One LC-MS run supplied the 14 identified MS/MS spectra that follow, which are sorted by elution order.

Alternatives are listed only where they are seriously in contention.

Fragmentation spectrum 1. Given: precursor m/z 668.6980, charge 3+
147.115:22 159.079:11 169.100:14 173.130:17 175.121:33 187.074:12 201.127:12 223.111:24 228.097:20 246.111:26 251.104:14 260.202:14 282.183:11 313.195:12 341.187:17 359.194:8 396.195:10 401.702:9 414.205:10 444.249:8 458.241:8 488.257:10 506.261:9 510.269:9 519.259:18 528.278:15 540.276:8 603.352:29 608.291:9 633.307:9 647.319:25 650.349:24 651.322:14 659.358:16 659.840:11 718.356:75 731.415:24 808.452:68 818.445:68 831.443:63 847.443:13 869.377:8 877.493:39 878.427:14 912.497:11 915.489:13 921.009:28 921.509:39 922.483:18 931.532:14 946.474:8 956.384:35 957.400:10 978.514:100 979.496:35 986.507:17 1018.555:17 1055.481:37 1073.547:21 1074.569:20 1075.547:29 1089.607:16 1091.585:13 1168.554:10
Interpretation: YSSNRPPIASLSQTEVVR
Est. probability: 0.99
Alternatives: none
Chemical formula: C86H142N26O29
Precursor error: +14.2 ppm
Intensity explained: 33%
Bond coverage: 11 of 17
Identified fragments: y1 at 175.121, a2 at 223.111, b2 at 251.104, int(PIA) at 282.183, b7++ at 401.702, b8++ at 458.241, b10-H2O++ at 528.278, y5 at 603.352, b5 at 608.291, y6 at 731.415, y7 at 818.445, y16++ at 877.493, y17-NH3++ at 912.497, b17++ at 915.489, y17++ at 921.009, y17++ 13C at 921.509, y8 at 931.532, b9 at 986.507, y9 at 1018.555, b10 at 1073.547, y10 at 1089.607

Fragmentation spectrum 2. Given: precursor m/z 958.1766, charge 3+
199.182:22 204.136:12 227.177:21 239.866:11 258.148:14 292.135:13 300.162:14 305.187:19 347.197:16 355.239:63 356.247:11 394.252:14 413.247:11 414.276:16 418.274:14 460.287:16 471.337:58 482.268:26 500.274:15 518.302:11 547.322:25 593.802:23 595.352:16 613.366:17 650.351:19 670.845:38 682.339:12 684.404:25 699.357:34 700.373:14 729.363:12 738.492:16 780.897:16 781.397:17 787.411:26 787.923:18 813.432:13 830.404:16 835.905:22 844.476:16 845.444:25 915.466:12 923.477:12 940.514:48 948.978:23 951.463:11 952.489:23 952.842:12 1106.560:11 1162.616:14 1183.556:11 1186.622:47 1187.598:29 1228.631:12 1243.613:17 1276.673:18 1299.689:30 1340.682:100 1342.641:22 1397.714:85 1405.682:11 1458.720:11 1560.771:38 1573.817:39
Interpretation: IREESNTKIDLPAENSNSETIIITGK
Est. probability: 0.90
Alternatives: none
Chemical formula: C121H206N34O46
Precursor error: +8.8 ppm
Intensity explained: 23%
Bond coverage: 9 of 25
Identified fragments: y2 at 204.136, y3 at 305.187, y4 at 418.274, b10++ at 593.802, b11++ at 650.351, b6 at 729.363, y15++ at 787.411, b7 at 830.404, precursor-NH3+++ at 952.489, y11 at 1162.616, b10 at 1186.622, y23-H2O++ at 1228.631, y12 at 1276.673, b11 at 1299.689, y14-H2O at 1458.720, y15 at 1573.817
Apparently also in the isolation window: IIQYGPGPDETLEQVQK (2+, m/z 958.01): b2 at 227.177, b3 at 355.239, b4 at 518.302, y12 at 1340.682, y14 at 1560.771

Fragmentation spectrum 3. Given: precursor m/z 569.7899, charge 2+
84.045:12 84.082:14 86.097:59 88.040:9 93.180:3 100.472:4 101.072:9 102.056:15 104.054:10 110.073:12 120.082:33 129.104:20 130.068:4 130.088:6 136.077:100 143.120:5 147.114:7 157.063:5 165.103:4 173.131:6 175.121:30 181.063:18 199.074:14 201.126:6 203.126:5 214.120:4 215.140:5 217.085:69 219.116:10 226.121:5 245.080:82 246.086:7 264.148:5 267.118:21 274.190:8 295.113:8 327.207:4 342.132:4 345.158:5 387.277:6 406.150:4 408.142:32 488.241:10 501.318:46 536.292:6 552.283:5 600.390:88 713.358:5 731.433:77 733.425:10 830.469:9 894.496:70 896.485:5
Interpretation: DEYMVNLVR
Est. probability: 0.99
Alternatives: none
Chemical formula: C49H79N13O16S
Precursor error: +14.4 ppm
Intensity explained: 74%
Bond coverage: 7 of 8
Identified fragments: Imm-E-H2O at 84.045, Imm-L/I at 86.097, a1 at 88.040, Imm-E at 102.056, Imm-M at 104.054, Imm-Y at 136.077, y1 at 175.121, int(VN) at 214.120, a2 at 217.085, b2 at 245.080, int(YM-CO) at 267.118, y2 at 274.190, int(YM) at 295.113, int(VNL) at 327.207, y3 at 387.277, b3 at 408.142, y4 at 501.318, y5 at 600.390, y6 at 731.433, y7 at 894.496

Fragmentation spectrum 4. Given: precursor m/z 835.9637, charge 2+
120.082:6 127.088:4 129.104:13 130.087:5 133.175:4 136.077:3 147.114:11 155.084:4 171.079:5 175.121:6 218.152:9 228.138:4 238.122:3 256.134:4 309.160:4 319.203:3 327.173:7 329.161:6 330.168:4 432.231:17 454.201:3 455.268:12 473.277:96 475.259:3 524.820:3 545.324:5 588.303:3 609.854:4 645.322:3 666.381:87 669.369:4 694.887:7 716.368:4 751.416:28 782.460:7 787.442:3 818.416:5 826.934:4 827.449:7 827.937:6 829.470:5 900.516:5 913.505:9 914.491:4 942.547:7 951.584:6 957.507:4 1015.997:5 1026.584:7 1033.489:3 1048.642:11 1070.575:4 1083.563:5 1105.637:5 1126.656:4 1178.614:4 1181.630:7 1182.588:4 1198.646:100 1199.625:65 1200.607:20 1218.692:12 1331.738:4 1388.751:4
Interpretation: RGDINLLMLGDPGTAK
Est. probability: 0.99
Alternatives: none
Chemical formula: C71H123N21O23S
Precursor error: +18.4 ppm
Intensity explained: 44%
Bond coverage: 10 of 15
Identified fragments: y1-H2O at 129.104, y1-NH3 at 130.087, y1 at 147.114, y2 at 218.152, int(PGT-H2O) at 238.122, int(PGT) at 256.134, y3 at 319.203, b3 at 329.161, y5-H2O at 455.268, y5 at 473.277, y6 at 588.303, y7 at 645.322, b6 at 669.369, b7 at 782.460, precursor-H2O++ at 826.934, precursor-NH3++ at 827.449, b8 at 913.505, b9 at 1026.584, b11-NH3 at 1181.630, b11 at 1198.646

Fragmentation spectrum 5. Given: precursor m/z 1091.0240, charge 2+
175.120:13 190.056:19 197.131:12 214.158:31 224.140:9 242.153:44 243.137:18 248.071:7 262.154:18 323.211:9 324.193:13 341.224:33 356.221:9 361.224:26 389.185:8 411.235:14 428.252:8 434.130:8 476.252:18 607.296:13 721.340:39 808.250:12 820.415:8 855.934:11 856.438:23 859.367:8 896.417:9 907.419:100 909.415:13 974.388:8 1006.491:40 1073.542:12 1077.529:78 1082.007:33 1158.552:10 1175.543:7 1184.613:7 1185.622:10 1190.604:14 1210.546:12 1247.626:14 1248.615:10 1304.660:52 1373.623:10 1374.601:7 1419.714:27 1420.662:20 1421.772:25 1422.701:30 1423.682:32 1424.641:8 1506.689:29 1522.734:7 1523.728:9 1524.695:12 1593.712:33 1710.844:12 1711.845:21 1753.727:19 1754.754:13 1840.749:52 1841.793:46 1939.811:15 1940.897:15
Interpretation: QLVSC(+57.02)SSDGGIAVWNMDVSR
Est. probability: 0.99
Alternatives: none
Chemical formula: C90H145N27O32S2
Precursor error: +15.8 ppm
Intensity explained: 50%
Bond coverage: 15 of 19
Identified fragments: y1 at 175.120, a2 at 214.158, b2-H2O at 224.140, b2 at 242.153, int(SC(+57.02)) at 248.071, y2 at 262.154, b3-H2O at 323.211, b3-NH3 at 324.193, b3 at 341.224, y3 at 361.224, b4-NH3 at 411.235, b4 at 428.252, y4 at 476.252, y5 at 607.296, y6 at 721.340, b8-H2O at 859.367, y7 at 907.419, b10-NH3 at 974.388, y8 at 1006.491, y9 at 1077.529, precursor-H2O++ at 1082.007, b12 at 1175.543, y10 at 1190.604, y11 at 1247.626, y12 at 1304.660

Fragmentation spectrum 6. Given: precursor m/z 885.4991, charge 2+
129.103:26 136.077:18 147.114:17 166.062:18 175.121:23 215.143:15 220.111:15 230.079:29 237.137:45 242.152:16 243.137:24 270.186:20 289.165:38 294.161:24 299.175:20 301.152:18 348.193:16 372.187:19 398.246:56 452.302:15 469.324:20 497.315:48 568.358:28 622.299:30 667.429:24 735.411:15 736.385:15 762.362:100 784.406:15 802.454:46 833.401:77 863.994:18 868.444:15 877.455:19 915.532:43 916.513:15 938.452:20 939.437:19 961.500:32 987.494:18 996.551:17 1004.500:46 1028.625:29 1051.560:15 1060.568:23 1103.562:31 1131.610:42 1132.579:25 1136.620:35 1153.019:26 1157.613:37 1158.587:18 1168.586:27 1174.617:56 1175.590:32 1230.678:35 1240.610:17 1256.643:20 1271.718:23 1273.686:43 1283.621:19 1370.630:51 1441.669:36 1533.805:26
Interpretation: VHGLALQISENLFSNK
Est. probability: 0.90
Alternatives: none
Chemical formula: C79H128N22O24
Precursor error: +20.6 ppm
Intensity explained: 15%
Bond coverage: 6 of 15
Identified fragments: y1-H2O at 129.103, y1 at 147.114, b2 at 237.137, b3 at 294.161, y3 at 348.193, y7-H2O at 833.401, y8 at 938.452, y9 at 1051.560, y14 at 1533.805

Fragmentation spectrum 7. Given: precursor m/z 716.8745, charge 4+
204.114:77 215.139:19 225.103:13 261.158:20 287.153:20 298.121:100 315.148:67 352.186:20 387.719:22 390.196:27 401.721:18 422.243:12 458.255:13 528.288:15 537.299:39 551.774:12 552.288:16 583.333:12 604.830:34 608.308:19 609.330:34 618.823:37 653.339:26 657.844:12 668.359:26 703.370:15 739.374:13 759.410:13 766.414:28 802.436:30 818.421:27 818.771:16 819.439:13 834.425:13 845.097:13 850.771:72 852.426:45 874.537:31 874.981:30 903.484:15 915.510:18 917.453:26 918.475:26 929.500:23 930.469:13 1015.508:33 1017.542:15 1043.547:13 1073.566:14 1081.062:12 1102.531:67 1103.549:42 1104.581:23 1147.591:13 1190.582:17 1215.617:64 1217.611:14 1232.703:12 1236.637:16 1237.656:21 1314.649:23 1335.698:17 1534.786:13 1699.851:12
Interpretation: WQPPLSHNGVLTGYVLSYHPLDEGGK
Est. probability: 0.90
Alternatives: none
Chemical formula: C132H194N34O38
Precursor error: +13.8 ppm
Intensity explained: 40%
Bond coverage: 11 of 25
Identified fragments: y3 at 261.158, a2 at 287.153, b2-NH3 at 298.121, b2 at 315.148, y4 at 390.196, y10++ at 551.774, y11++ at 608.308, y12++ at 657.844, y13++ at 739.374, y23+++ at 818.421, y8-H2O at 834.425, y24+++ at 850.771, y8 at 852.426, y9 at 1015.508, y10 at 1102.531, y11 at 1215.617, y12 at 1314.649, y14 at 1534.786

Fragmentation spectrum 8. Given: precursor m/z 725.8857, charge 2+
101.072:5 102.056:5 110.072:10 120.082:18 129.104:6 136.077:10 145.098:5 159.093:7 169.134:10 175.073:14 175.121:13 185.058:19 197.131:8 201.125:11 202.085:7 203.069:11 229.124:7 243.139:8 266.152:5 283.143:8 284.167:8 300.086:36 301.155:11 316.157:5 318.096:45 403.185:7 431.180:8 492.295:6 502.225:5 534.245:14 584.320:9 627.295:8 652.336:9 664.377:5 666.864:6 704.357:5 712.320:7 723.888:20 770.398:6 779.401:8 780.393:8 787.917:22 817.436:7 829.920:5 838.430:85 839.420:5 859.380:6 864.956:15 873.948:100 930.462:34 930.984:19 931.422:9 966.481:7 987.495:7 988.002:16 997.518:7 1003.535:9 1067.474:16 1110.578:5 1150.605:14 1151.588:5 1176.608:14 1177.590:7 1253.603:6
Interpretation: NSVFSVLDEEIAK
Est. probability: 0.90
Alternatives: none
Chemical formula: C64H103N15O23
Precursor error: +15.0 ppm
Intensity explained: 14%
Bond coverage: 5 of 12
Identified fragments: Imm-E at 102.056, Imm-F at 120.082, y1-H2O at 129.104, b2-NH3 at 185.058, y2-NH3 at 201.125, b2 at 202.085, b3-H2O at 283.143, b3 at 301.155, y6 at 704.357, y7 at 817.436, y9 at 1003.535, y10 at 1150.605
Apparently also in the isolation window: DSDLATQNRPLWQC(+57.02)FLGR (3+, m/z 726.37): y1 at 175.121, b2 at 203.069, b3 at 318.096, b4 at 431.180, y4 at 492.295, y6 at 780.393, y9 at 1176.608

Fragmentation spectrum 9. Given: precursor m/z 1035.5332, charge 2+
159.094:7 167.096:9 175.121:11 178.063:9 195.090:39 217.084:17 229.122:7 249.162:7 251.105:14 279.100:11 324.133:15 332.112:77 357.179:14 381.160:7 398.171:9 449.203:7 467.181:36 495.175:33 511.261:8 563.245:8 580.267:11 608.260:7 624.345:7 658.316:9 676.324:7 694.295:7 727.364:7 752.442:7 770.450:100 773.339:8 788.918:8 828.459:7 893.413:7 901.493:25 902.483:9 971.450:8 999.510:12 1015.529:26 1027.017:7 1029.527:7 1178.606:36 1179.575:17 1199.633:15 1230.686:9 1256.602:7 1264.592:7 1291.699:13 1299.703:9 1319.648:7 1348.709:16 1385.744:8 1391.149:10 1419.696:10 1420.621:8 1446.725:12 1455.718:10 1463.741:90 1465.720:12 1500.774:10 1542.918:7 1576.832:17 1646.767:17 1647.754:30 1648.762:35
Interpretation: LDNNLDSVSLLIDHVC(+57.02)SR
Est. probability: 0.90
Alternatives: none
Chemical formula: C86H144N26O31S
Precursor error: +14.8 ppm
Intensity explained: 8%
Bond coverage: 8 of 17
Identified fragments: y1 at 175.121, b2 at 229.122, y5 at 658.316, y6 at 773.339, y8 at 999.510, precursor-NH3++ at 1027.017, y10 at 1199.633, y12 at 1385.744, y13 at 1500.774

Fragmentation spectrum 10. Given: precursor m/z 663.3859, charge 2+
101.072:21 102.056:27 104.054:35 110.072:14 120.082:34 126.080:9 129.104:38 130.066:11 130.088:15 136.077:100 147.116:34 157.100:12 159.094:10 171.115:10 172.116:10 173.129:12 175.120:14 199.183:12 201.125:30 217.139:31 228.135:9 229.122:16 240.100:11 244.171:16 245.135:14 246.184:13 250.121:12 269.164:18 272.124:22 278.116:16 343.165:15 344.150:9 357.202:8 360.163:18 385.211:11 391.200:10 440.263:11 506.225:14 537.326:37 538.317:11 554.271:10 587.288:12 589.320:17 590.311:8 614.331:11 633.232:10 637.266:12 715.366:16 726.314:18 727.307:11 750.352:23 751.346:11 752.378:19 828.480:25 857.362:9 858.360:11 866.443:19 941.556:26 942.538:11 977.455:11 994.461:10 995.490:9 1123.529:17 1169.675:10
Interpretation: GVDILLTSPWPK
Est. probability: 0.90
Alternatives: none
Chemical formula: C63H100N14O17
Precursor error: +13.7 ppm
Intensity explained: 22%
Bond coverage: 8 of 11
Identified fragments: a2 at 129.104, y1-NH3 at 130.088, y1 at 147.116, b2 at 157.100, Imm-W at 159.094, y2 at 244.171, b3 at 272.124, b4 at 385.211, y5 at 614.331, y6 at 715.366, y7 at 828.480, y8 at 941.556, y10 at 1169.675

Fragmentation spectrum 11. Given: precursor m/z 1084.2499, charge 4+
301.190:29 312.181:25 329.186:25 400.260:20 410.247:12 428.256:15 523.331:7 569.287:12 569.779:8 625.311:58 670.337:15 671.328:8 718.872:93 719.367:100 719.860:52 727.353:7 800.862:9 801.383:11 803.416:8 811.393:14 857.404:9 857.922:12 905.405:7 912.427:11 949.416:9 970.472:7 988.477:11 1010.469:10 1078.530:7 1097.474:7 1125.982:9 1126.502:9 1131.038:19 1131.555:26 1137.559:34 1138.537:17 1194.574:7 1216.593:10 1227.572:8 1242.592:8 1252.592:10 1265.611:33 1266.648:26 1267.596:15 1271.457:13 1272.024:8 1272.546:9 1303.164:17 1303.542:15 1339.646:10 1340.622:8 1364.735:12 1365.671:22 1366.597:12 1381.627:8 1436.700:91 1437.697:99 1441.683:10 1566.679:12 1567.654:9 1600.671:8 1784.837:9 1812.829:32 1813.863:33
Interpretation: GTGLVLDGDTSYTYHLVC(+57.02)MGPEASGWGQDEPQTWPTDHR
Est. probability: 0.90
Alternatives: none
Chemical formula: C188H273N51O64S2
Precursor error: +13.6 ppm
Intensity explained: 24%
Bond coverage: 12 of 38
Identified fragments: a4 at 301.190, y2 at 312.181, b4 at 329.186, a5 at 400.260, b5-H2O at 410.247, b5 at 428.256, b6-H2O at 523.331, y9++ at 569.287, y5 at 625.311, y6 at 811.393, y15++ at 905.405, y7 at 912.427, y19++ at 1097.474, y20++ at 1125.982, y9 at 1137.559, y11 at 1381.627, y13 at 1566.679

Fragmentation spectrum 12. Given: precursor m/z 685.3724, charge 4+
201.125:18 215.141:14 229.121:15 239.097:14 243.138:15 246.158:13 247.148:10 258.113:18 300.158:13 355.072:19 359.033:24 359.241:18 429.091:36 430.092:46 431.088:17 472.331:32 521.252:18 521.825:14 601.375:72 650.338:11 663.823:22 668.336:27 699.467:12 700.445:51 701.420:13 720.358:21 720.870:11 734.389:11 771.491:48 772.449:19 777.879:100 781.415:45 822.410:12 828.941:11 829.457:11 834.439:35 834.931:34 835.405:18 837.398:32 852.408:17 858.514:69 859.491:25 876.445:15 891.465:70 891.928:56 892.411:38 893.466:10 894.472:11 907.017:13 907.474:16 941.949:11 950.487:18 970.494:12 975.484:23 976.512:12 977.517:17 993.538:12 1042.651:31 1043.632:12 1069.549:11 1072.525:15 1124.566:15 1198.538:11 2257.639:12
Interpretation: IGYFSQHHVEQLDLNVSAVELLAR
Est. probability: 0.90
Alternatives: none
Chemical formula: C123H192N34O37
Precursor error: +15.2 ppm
Intensity explained: 32%
Bond coverage: 10 of 23
Identified fragments: y2 at 246.158, int(AVE) at 300.158, y3 at 359.241, y4 at 472.331, y5 at 601.375, b11++ at 663.823, y6 at 700.445, b12++ at 720.358, y7 at 771.491, b13++ at 777.879, y8 at 858.514, b17-H2O++ at 975.484, b19++ at 1069.549

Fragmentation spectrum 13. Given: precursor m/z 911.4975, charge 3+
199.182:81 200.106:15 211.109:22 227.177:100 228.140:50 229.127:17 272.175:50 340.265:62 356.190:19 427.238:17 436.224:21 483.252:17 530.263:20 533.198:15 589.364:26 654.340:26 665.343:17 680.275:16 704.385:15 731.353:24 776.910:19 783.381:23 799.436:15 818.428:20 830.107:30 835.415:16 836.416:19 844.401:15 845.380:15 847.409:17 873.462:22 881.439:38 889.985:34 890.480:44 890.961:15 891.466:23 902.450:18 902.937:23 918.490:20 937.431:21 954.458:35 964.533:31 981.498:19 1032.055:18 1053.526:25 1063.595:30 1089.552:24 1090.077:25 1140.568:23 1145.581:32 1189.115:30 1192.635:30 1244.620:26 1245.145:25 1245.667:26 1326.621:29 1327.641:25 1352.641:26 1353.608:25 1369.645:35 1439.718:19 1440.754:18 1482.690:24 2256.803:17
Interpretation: VQQAQDLDHIIAAHEVFLDTIISR
Est. probability: 0.90
Alternatives: none
Chemical formula: C121H194N34O38
Precursor error: +15.1 ppm
Intensity explained: 19%
Bond coverage: 10 of 23
Identified fragments: b2-NH3 at 211.109, b3 at 356.190, y5 at 589.364, y11++ at 665.343, y6 at 704.385, b7 at 783.381, b15++ at 835.415, y8 at 964.533, y18++ at 1032.055, y9 at 1063.595, y19++ at 1089.552, y21++ at 1189.115, y10 at 1192.635, b11-NH3 at 1244.620

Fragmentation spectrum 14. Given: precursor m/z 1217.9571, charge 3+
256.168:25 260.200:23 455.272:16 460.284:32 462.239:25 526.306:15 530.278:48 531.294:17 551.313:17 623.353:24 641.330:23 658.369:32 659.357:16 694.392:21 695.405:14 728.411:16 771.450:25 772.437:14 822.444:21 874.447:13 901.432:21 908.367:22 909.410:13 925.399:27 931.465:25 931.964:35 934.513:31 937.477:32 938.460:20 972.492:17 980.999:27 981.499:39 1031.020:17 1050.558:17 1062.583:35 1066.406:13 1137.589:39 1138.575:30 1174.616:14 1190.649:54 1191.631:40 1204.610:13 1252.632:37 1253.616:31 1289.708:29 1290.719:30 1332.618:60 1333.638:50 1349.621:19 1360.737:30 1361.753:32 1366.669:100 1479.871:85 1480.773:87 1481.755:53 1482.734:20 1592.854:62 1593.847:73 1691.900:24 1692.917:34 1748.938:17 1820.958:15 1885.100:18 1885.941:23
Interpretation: LAAAQADMESSKEPGLFDVVIINDSLDQAYAELK
Est. probability: 0.90
Alternatives: none
Chemical formula: C160H255N39O56S
Precursor error: +12.8 ppm
Intensity explained: 39%
Bond coverage: 18 of 33
Identified fragments: b3 at 256.168, y2 at 260.200, b5 at 455.272, y4 at 460.284, b6 at 526.306, y5 at 623.353, b7 at 641.330, y6 at 694.392, y7 at 822.444, b9 at 901.432, y8 at 937.477, y9 at 1050.558, y10 at 1137.589, b23-H2O++ at 1191.631, y11 at 1252.632, b13 at 1332.618, y12-NH3 at 1349.621, y12 at 1366.669, y14 at 1592.854, y14 13C at 1593.847, y15 at 1691.900, y15 13C at 1692.917

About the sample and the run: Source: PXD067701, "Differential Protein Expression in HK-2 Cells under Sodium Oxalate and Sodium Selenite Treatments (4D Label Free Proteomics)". The sample material stems from Homo sapiens. Sample details: strain: HK-2; material: cells. The peptides come from proteins digested with trypsin. Recorded with HCD fragmentation (instrument: Q Exactive).